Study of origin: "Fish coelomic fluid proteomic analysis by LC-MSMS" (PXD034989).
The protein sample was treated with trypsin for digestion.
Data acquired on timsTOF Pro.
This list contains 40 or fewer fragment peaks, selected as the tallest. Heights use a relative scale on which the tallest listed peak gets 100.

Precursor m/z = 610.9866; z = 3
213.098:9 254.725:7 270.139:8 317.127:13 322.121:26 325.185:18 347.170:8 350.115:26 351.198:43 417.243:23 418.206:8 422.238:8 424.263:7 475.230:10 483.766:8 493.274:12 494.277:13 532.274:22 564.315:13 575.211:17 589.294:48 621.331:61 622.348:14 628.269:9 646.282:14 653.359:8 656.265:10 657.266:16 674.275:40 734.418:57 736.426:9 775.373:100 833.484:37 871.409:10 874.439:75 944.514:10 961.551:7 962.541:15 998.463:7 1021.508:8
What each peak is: 325.185 -> GAPV internal | 347.170 -> AAFG internal | 351.198 -> y3 | 417.243 -> y9 2+ | 422.238 -> y4 | 424.263 -> APVR internal | 493.274 -> y5 | 564.315 -> y6 | 575.211 -> b5 | 621.331 -> y7 | 734.418 -> y8 | 833.484 -> y9 | 998.463 -> b9
Best candidate: ELDC(+57.02)GAPVRVLGAAAFGK
Estimated confidence: fairly high
Not ruled out: none found
PTMs: carbamidomethylation on C4 | Calculated monoisotopic mass: 1829.9458 Da | Precursor mass error: -4.3 ppm | Share of listed intensity explained: 36% | Bond coverage: 8 of 17 | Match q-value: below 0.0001 | Source protein: Deleted in malignant brain tumors 1 protein-like (LOC122139373, A0A9Q9WYZ3) | Position in protein: 257-274 | Order not fixed by the main ion series: E1-G5, A6-R9, F16-K18